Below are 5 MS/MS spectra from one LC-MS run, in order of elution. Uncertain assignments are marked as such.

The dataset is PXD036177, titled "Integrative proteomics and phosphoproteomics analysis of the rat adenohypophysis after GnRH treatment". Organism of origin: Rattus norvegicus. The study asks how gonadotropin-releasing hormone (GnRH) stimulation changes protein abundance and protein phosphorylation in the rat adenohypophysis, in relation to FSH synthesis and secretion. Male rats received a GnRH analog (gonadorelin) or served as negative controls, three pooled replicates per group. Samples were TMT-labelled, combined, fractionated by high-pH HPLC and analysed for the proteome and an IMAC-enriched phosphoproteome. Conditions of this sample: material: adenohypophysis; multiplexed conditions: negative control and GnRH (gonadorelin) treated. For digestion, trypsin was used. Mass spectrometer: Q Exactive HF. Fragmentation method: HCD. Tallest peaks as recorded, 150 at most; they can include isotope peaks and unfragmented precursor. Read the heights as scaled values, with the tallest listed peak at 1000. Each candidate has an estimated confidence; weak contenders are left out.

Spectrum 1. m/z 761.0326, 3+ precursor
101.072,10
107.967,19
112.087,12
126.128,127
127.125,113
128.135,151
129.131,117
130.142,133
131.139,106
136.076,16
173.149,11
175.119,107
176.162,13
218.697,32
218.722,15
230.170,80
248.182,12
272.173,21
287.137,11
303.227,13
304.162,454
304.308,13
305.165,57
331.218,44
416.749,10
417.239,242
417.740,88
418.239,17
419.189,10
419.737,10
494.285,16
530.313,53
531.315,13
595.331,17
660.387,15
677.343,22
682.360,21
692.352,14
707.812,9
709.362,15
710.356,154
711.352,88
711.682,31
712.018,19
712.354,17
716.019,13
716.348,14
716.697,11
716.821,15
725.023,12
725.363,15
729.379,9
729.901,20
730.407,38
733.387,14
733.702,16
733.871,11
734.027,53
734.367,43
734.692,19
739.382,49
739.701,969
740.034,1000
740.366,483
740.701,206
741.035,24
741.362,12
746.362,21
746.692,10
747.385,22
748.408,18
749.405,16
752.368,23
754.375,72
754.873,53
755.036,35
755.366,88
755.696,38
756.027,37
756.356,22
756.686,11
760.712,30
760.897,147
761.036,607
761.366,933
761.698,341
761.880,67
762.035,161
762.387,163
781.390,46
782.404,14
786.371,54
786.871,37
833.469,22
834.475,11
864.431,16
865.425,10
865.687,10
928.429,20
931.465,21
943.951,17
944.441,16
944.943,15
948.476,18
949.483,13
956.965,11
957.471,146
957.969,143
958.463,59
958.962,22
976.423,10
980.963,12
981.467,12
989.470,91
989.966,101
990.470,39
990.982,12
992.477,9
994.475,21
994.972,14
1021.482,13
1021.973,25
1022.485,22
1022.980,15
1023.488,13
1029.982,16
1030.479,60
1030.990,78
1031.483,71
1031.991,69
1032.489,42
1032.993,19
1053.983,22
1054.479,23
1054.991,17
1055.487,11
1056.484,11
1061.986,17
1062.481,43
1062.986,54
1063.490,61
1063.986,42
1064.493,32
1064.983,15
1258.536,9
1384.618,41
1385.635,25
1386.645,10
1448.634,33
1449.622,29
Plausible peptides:
- [+229.1629]-TYTDAM[+15.9949]QNYN[+0.9840]GK[+229.1629]DER [98%]
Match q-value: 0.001
Fragment assignments:
740.034	parent-CH4SO+++ iso1
739.701	parent-CH4SO+++
761.366	parent+++ iso1
761.036	parent+++
740.366	parent-CH4SO+++ iso2
304.162	y2+
761.698	parent+++ iso2
417.239	y5++
740.701	parent-CH4SO+++ iso3
762.035	parent+++ iso3
710.356	b4+
128.135	reporter
130.142	reporter
126.128	reporter
129.131	reporter
127.125	reporter
175.119	y1+
131.139	reporter
989.966	b13++ iso1
989.470	b13++
755.366	parent-NH3+++
417.740	y5++ iso1
230.170	cleaved tag
754.375	y11-CH4SO++
305.165	y2+ iso1
786.371	y11++
754.873	y11-CH4SO++ iso1
530.313	internal N[+0.9840]GK[+229.1629]
781.390	b5+
331.218	b1+
1384.618	b10-CH4SO+
990.470	b13++ iso2
755.696	parent-NH3+++ iso1
786.871	y11++ iso1
756.027	parent-NH3+++ iso2
755.036	parent-H2O+++
1448.634	b10+
1054.479	b14++ iso1
1053.983	b14++
756.356	parent-NH3+++ iso3
833.469	y5+
682.360	a4+
931.465	y6-NH3+
928.429	b6+
595.331	b3+
418.239	y5++ iso2
136.076	immonium Y
494.285	b2+
864.431	b6-CH4SO+
692.352	b4-H2O+
303.227	a1+
531.315	internal N[+0.9840]GK[+229.1629] iso1
981.467	b13-NH3++ iso1
980.963	b13-NH3++
112.087	immonium R-NH3
287.137	y2-NH3+
1056.484	b7+
834.475	y5+ iso1
101.072	immonium Q
419.189	y3+

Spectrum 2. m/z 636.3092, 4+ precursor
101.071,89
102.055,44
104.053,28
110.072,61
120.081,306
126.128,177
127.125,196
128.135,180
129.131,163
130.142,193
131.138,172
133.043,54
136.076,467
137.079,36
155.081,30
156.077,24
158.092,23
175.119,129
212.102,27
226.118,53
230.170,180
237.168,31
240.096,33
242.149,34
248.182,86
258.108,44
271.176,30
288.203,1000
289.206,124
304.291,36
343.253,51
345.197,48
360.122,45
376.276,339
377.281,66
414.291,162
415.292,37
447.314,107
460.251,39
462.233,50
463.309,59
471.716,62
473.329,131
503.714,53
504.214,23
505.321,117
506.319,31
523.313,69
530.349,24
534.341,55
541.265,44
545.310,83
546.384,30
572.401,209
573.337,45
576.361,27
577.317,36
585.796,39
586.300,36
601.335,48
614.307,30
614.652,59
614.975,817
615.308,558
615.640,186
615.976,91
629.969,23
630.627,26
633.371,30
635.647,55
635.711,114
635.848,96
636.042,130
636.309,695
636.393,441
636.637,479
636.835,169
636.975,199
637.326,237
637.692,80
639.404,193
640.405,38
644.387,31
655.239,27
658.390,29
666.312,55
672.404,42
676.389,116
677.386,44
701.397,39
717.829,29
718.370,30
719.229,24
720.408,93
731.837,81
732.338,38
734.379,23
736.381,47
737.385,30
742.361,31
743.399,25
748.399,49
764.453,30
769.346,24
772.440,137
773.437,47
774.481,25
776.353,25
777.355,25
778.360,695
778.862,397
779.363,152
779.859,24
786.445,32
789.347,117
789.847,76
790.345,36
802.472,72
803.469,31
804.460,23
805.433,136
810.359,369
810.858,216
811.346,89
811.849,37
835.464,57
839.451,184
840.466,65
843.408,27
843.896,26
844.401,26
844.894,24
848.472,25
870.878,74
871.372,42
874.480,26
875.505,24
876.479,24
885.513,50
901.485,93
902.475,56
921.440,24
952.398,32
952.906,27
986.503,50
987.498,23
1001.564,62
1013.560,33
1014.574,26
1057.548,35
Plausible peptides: unassigned

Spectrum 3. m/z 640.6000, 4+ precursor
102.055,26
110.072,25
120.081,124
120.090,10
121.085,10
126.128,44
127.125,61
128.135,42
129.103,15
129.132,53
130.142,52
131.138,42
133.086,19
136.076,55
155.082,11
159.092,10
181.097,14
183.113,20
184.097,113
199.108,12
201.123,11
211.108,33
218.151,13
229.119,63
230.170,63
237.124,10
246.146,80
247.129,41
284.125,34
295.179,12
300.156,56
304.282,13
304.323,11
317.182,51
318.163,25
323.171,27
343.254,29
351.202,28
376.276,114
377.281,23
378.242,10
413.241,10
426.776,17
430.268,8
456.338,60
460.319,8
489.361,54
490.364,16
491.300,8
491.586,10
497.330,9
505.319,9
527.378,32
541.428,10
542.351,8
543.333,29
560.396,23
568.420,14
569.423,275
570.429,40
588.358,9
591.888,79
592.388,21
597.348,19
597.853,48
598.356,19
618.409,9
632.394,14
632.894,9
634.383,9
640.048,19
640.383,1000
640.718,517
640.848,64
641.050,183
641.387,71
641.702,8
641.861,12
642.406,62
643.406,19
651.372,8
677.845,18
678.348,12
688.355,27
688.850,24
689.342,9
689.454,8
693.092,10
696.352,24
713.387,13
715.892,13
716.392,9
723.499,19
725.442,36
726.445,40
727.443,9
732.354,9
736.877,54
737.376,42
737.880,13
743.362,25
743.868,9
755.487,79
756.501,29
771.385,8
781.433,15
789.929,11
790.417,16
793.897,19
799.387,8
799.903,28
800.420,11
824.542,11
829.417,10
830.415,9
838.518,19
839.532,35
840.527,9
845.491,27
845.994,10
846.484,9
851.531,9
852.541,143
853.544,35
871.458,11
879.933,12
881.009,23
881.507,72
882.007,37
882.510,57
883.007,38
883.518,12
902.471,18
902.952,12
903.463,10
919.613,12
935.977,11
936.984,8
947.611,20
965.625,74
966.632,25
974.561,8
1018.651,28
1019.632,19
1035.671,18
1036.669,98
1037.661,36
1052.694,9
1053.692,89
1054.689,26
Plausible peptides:
- [+229.1629]-IAEVLFANPPSSTYEEALK[+229.1629] with a sodium ion in place of a proton (+21.982 Da) (unlocalised) [90%]
Fragment assignments:
120.081	immonium F
376.276	y1+
755.487	b5+
230.170	cleaved tag
642.406	b4+
127.125	reporter
300.156	internal AEV
136.076	immonium Y
736.877	y11++
489.361	y2+
129.132	reporter
130.142	reporter
126.128	reporter
131.138	reporter
737.376	y11++ iso1
128.135	reporter
543.333	b3+
343.254	b1+
688.355	y10++
102.055	immonium E
377.281	y1+ iso1
560.396	y3+
643.406	b4+ iso1
793.897	y12++
490.364	y2+ iso1
737.880	y11++ iso2
902.952	y14++
121.085	immonium F iso1
829.417	y13++
413.241	internal AEVL

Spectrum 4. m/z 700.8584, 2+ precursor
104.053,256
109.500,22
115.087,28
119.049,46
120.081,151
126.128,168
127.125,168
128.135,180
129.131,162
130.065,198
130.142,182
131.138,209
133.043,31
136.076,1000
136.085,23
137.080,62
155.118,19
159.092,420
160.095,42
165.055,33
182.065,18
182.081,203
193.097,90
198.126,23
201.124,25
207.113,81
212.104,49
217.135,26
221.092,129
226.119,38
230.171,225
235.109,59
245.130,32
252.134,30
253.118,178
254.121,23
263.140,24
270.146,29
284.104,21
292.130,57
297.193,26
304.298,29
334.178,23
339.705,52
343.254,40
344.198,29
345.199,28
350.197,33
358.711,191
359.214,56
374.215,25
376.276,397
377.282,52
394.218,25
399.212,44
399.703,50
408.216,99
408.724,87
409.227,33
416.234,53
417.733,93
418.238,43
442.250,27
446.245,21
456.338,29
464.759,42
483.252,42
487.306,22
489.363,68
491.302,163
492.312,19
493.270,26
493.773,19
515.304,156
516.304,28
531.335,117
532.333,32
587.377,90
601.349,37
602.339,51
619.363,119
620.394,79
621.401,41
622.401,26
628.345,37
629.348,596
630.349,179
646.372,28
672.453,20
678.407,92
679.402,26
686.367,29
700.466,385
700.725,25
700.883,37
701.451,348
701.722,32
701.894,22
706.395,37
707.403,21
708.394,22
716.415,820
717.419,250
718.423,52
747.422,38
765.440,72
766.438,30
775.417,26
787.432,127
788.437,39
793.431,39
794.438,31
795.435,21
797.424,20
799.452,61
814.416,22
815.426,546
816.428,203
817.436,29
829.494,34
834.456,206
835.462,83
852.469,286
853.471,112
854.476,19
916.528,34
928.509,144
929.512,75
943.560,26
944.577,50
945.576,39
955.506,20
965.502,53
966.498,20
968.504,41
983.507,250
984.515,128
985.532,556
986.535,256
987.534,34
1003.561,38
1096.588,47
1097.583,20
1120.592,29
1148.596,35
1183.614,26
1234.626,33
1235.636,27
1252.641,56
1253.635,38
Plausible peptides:
- [+229.1629]-DAVNWLGYAY [99%]
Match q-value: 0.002
Fragment assignments:
136.076	immonium Y
629.348	b4+
985.532	b7+
815.426	b5+
159.092	immonium W
986.535	b7+ iso1
230.171	cleaved tag
131.138	reporter
816.428	b5+ iso1
182.081	y1+
130.142	reporter
128.135	reporter
630.349	b4+ iso1
253.118	y2+
126.128	reporter
127.125	reporter
129.131	reporter
515.304	b3+
928.509	b6+
787.432	a5+
929.512	b6+ iso1
137.080	immonium Y iso1
235.109	y2-H2O+
292.130	internal GYA
416.234	b2+
160.095	immonium W iso1
968.504	b7-NH3+
788.437	a5+ iso1
601.349	a4+
1148.596	b8+
987.534	b7+ iso2
817.436	b5+ iso2
516.304	b3+ iso1
254.121	y2+ iso1
334.178	internal LGY
487.306	a3+

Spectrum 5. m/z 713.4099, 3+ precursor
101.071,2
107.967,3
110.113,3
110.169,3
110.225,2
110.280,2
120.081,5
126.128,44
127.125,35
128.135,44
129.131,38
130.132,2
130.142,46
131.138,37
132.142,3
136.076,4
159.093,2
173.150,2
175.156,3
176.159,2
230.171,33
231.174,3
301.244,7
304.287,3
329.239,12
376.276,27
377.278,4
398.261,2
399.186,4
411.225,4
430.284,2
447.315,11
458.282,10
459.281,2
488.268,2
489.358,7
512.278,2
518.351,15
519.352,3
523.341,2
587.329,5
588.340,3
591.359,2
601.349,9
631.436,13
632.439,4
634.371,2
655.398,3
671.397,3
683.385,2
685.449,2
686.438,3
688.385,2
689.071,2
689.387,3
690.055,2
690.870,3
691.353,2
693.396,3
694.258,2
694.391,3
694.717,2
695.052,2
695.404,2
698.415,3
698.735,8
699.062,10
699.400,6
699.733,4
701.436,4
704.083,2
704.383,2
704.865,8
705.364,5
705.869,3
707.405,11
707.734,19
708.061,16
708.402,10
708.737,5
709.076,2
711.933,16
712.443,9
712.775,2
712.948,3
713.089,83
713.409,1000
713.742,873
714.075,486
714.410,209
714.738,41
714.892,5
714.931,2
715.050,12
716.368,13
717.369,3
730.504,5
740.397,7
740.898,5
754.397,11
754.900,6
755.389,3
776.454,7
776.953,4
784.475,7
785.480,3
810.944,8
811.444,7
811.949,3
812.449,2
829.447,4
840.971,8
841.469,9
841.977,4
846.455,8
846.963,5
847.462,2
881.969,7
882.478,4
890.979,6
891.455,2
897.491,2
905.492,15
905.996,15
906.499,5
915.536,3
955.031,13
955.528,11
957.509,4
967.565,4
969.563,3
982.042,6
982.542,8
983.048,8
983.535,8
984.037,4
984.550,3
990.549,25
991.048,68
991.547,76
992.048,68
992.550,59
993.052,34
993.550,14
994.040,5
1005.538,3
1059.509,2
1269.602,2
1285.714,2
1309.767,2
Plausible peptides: unassigned